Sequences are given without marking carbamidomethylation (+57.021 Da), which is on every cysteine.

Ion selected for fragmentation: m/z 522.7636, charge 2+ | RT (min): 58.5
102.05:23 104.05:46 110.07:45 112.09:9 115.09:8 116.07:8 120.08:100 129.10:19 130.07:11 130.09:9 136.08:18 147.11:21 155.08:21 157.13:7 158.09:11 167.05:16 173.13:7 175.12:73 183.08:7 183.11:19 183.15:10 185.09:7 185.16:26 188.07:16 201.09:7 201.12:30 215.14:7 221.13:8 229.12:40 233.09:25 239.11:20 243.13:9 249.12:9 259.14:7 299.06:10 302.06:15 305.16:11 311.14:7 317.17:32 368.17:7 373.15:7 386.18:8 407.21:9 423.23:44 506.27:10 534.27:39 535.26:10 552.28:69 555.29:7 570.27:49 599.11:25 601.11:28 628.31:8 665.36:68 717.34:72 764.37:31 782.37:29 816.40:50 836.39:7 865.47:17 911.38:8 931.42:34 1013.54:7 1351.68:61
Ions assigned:
175.12 y1 +R
407.21 y3 +MT
570.27 y4 +Y
717.34 y5 +F
816.40 y6 +V
931.42 y7 +D
229.12 b2 +LD
158.09 y1-17
259.14 y2-17
201.12 a2
104.05 imm(M)
112.09 imm(R-17)
120.08 imm(F)
136.08 imm(Y)
Likeliest peptide: LDVFYMTR, 99%
Modifications: none | Elemental formula: C48H73N11O13S | Monoisotopic mass: 1043.5110 Da | Error: +1.6 ppm | Explained intensity: 37% | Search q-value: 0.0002 | Order not shown by the fragments: M6-T7
Further peaks fit a co-eluting peptide: EAITHFTVLETFR, 3+, precursor 521.94. Ions: b2 201.09, y3 423.23, b5 552.28, y5 665.36, y7 865.47

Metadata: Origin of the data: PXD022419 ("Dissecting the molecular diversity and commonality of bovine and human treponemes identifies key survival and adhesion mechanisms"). Conditions of this sample: material: cell pellet. The protease here was trypsin. Spectra were acquired on Q Exactive.